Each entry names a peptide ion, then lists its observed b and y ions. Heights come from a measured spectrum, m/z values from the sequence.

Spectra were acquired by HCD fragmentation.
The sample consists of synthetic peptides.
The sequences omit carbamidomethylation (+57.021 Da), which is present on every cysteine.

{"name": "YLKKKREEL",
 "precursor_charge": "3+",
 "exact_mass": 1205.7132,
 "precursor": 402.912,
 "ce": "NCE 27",
 "mz_values": [132.102,401.743,465.790,522.332,538.317,546.288,674.383,802.478],
 "intensity_values": [65,87,966,999,109,65,152,293],
 "assignment": ["y1","y6²⁺","y7²⁺","y8²⁺","b8²⁺","y4","y5","y6"]}

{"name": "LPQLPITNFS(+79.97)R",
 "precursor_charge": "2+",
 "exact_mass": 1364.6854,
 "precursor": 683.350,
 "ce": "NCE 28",
 "mz_values": [175.119,211.144,339.203,452.287,457.710,549.340,626.808,662.424,704.276,914.413,1027.497],
 "intensity_values": [30,150,999,659,40,30,270,30,60,909,140],
 "assignment": ["y1","b2","b3","b4","y7²⁺","b5","y10²⁺","b6","y5","y7","y8"]}

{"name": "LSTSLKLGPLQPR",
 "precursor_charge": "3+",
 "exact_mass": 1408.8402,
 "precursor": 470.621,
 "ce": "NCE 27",
 "mz_values": [175.119,201.123,272.172,305.687,334.198,389.203,400.230,454.787,511.329,513.314,554.846,605.369,610.367,630.382,648.885,667.389,780.473,908.568],
 "intensity_values": [10,200,110,50,20,20,70,160,130,40,330,969,170,50,999,410,270,40],
 "assignment": ["y1","b2","y2","y5²⁺","y6²⁺","b4","y3","y8²⁺","y9²⁺","y4","y10²⁺","y11²⁺","y5","b6","y12²⁺","y6","y7","y8"]}

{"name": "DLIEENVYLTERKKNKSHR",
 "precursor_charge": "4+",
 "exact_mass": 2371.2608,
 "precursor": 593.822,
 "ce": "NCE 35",
 "mz_values": [175.119,229.118,312.178,342.202,385.225,399.210,466.276,471.245,520.630,527.323,553.653,591.667,591.844,634.682,641.348,642.368,677.696,698.910,715.391,769.443,780.442,829.976,886.998,897.538,951.519,1016.040],
 "intensity_values": [519,669,20,80,30,50,20,10,60,150,50,80,70,140,100,380,160,470,120,40,999,230,290,20,260,150],
 "assignment": ["y1","b2","y2","b3","y6²⁺","y3","y11³⁺","b4","y12³⁺","y8²⁺","y13³⁺","y14³⁺","y9²⁺","y15³⁺","y5","y10²⁺","y16³⁺","y11²⁺","y17³⁺","y6","y12²⁺","y13²⁺","y14²⁺","y7","y15²⁺","y16²⁺"]}

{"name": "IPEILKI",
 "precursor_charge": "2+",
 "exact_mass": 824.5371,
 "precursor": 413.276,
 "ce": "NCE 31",
 "mz_values": [132.102,211.144,260.197,340.187,356.734,373.281,453.271,486.365,615.408,694.450,712.460],
 "intensity_values": [230,50,450,879,999,170,270,150,190,60,420],
 "assignment": ["y1","b2","y2","b3","y6²⁺","y3","b4","y4","y5","b6","y6"]}

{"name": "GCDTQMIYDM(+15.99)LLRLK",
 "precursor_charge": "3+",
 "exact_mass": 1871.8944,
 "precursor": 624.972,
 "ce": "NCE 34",
 "mz_values": [147.113,218.059,260.197,416.298,529.382,534.299,590.842,642.466,656.362,720.391,770.915,789.502,828.428,904.528,1067.592,1180.676,1311.716],
 "intensity_values": [999,325,290,197,186,139,116,128,325,139,221,232,418,244,488,186,197],
 "assignment": ["y1","b2","y2","y3","y4","y8²⁺","y9²⁺","y5","y10²⁺","y11²⁺","y12²⁺","y6","y13²⁺","y7","y8","y9","y10"]}